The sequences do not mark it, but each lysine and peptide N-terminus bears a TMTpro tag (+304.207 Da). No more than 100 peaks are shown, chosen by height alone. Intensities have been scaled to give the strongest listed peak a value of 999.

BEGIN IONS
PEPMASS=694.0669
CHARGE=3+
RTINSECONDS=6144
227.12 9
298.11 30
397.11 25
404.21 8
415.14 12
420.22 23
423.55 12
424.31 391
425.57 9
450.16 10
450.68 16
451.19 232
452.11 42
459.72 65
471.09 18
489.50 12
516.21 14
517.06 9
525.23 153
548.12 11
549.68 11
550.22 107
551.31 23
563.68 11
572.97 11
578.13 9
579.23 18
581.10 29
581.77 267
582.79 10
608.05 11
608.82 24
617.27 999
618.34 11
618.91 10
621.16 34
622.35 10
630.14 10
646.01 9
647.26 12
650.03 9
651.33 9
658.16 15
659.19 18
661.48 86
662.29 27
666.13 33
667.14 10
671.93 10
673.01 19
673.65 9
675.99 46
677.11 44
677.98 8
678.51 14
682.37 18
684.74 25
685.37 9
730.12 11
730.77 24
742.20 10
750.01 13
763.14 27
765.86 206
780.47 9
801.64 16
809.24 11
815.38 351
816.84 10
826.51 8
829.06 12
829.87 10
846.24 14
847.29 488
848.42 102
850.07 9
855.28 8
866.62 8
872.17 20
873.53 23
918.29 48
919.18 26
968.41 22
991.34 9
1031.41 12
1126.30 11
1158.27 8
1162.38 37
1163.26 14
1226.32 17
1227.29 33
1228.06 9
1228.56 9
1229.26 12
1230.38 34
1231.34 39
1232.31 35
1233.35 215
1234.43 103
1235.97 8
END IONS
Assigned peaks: 451.19 is y1 | 550.22 is y2 | 621.16 is y3 | 847.29 is y5 | 424.31 is y5^2 | 918.29 is y6 | 459.72 is y6^2 | 1230.38 is y9 | 763.14 is b6 | 525.23 is b9^2 | 1162.38 is b10 | 581.77 is b10^2 | 1233.35 is b11 | 617.27 is b11^2 | 765.86 is b14^2 | 815.38 is b15^2 | 452.11 is y1 iso1 | 551.31 is y2 iso1 | 622.35 is y3 iso1 | 848.42 is y5 iso1 | 919.18 is y6 iso1 | 1163.26 is b10 iso1 | 1234.43 is b11 iso1
Proposed peptide: SAGGSVSQALAPEAVK
Match probability: 0.99
Modifications: only the fixed ones; Monoisotopic mass: 2079.1821 Da; Error: -1.6 ppm; Cleavages seen: 8 of 15; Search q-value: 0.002; Peptide ends: one end was not made by the enzyme

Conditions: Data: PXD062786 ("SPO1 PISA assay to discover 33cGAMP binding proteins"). Organism: Bacillus phage SPO1. Peptides were produced with trypsin as the protease. Instrument: Orbitrap Eclipse; fragmentation: CID. Expect fragment mass errors of up to 0.5 m/z.